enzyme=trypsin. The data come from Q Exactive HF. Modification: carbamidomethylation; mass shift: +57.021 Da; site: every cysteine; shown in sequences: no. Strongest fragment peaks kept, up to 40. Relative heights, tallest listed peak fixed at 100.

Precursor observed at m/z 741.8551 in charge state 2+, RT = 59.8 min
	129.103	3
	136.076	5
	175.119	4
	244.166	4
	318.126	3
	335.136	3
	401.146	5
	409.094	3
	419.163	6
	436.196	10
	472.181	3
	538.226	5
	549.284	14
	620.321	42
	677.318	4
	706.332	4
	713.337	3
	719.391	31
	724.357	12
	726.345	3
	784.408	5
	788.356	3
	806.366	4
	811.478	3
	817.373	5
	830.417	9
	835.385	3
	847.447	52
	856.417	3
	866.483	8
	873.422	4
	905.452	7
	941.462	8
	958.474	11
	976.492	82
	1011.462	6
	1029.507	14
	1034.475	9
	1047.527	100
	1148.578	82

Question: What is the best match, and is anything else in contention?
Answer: GNYTAEQVALCTR
Probability correct: 99%

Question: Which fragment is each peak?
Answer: 136.076 = immonium Y; 175.119 = y1; 335.136 = b3; 436.196 = y3; 549.284 = y4; 620.321 = y5; 719.391 = y6; 830.417 = y7-NH3; 847.447 = y7; 958.474 = y8-H2O; 976.492 = y8; 1029.507 = b10-H2O; 1148.578 = y10